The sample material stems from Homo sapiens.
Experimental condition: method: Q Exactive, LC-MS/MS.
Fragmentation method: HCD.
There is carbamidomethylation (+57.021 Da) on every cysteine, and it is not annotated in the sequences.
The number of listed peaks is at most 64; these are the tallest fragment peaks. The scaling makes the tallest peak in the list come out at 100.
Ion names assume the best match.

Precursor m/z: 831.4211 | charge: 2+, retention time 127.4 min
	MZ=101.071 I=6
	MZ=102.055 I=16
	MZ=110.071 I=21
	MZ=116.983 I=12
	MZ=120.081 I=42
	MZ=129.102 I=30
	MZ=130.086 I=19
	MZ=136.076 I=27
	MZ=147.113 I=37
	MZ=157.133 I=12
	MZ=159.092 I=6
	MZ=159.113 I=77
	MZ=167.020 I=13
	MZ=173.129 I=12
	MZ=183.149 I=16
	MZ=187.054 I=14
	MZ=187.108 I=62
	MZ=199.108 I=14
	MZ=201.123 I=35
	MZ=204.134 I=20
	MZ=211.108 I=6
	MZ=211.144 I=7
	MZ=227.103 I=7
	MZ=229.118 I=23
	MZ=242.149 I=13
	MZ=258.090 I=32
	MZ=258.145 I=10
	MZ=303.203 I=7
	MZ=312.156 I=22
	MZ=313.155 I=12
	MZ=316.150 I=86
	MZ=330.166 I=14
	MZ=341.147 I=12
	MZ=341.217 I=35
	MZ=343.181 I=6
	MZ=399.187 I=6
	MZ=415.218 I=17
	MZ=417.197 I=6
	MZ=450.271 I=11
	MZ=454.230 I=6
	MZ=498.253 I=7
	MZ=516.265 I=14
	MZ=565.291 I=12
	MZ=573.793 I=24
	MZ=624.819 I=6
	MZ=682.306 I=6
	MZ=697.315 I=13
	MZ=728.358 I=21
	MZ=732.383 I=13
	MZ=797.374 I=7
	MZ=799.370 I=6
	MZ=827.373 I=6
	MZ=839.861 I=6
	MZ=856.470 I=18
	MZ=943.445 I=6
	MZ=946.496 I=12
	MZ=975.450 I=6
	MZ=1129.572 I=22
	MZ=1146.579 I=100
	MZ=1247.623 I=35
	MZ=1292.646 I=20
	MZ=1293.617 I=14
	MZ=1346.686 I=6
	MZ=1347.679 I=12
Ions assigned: y(1) +K 147.113; y(2) +G 204.134; y(3) +V 303.203; y(4) +F 450.271; y(5) +D 565.291; y(10) 1146.579; y(10)++ 573.793; y(11) +T 1247.623; y(12) +V 1346.686; b(2) +SV 187.108; b(3) +E 316.150; b(4) +V 415.218; b(5) +T 516.265; y(1)-H2O 129.102; y(1)-NH3 130.086; b(5)-H2O 498.253; a(2) 159.113; int VT-CO 173.129; int TP 199.108; int VT 201.123; int VE-H2O 211.108; int PE 227.103; int VE 229.118; int LQ 242.149; int EVT-H2O 312.156; int EVT 330.166; int PEN 341.147; int PENL 454.230; int PENLQD 697.315; Q immonium 101.071; E immonium 102.055; F immonium 120.081
Best match: SVEVTPENLQDFVGK
Confidence in the match: confident
Mods: none; Formula: C73H116N18O26; Theoretical neutral mass: 1660.8308 Da; Precursor mass error: -1.9 ppm; Share of listed intensity explained: 66%; Protein: Lon protease homolog, mitochondrial (LONP1, P36776); Location: 734-748; Taxon: Homo sapiens; Observed mass: 1660.828 Da; Stretches of unproven order: S1-V2, P6-Q10